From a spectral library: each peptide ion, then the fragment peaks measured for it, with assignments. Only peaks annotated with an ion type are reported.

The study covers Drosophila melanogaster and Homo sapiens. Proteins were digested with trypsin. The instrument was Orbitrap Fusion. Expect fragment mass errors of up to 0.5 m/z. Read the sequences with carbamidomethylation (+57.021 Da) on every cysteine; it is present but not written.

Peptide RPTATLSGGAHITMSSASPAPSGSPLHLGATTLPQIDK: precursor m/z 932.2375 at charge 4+
226.08 <8>[a2] 262.09 <9>[y2] 375.16 <10>[y3] 525.37 <100>[b11++] 581.86 <46>[b12++] 600.24 <40>[y5] 601.22 <16>[y5 13C] 623.36 <27>[b6-NH3 or b13-H2O++]
632.36 <40>[b13++ or b20+++] 647.25 <9>[y12++] 697.95 <18>[b14++] 741.39 <16>[b15++] 784.82 <8>[b16++] 820.34 <10>[b17++] 841.49 <7>[b9] 857.60 <12>[b27+++]
863.96 <40>[b18++] 912.37 <29>[b10 or b19++] 916.43 <34>[y18++] 948.07 <19>[b20++] 1000.58 <56>[y20++] 1043.51 <32>[y10] 1044.50 <38>[y21++] 1049.36 <8>[b11]
1079.78 <16>[y22++] 1112.06 <7>[b24++] 1123.42 <11>[y23++] 1166.77 <22>[y24++]
Certainty: 99%